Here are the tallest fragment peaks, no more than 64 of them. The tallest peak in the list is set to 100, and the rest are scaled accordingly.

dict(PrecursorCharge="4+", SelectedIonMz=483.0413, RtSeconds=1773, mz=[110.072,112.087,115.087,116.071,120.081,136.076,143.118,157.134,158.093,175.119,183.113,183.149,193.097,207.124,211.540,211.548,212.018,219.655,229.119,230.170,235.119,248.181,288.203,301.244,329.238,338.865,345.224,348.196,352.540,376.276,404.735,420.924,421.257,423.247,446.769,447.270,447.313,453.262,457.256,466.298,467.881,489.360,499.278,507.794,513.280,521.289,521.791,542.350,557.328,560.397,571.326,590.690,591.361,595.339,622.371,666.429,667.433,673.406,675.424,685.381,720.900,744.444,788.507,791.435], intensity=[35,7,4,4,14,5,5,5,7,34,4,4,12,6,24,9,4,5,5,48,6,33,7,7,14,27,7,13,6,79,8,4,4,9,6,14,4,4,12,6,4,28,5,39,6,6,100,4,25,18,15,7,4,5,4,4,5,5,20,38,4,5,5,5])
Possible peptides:
1. (tmt)-VHEGRPHVLDALK(tmt), 99%
Modified residues: a TMT 6/10/11-plex tag on the N-terminus and a TMT 6/10/11-plex tag on K13; Elemental formula: C81[13C]8H147N23[15N]2O22; Calculated mass: 1928.1362 Da; Bonds covered: 11 of 12; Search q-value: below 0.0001; Source protein: Carbamoyl phosphate synthase large chain (carB, Q31QC6); Precursor neutral mass: 1928.136 Da
Peak assignments: 376.276: y1+ | 489.360: y2+ | 560.397: y3+ | 675.424: y4+ | 788.507: y5+ | 329.238: b1+ | 466.298: b2+ | 595.339: b3+ | 404.735: b5++ | 453.262: b6++ | 521.791: b7++ | 348.196: b7+++ | 571.326: b8++ | 685.381: b10++ | 457.256: b10+++ | 720.900: b11++ | 791.435: b5-NH3+ | 513.280: b7-NH3++ | 301.244: a1+ | 207.124: PH-CO internal | 229.119: LD internal | 235.119: PH internal | 447.270: PHVL internal | 110.072: immonium H | 112.087: immonium R-NH3 | 230.170: cleaved tag

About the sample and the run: Derived from Synechococcus elongatus PCC 7942 = FACHB-805. Experimental condition: strain: PCC 7942. The peptides result from digestion with trypsin. Acquisition was done on Q Exactive HF.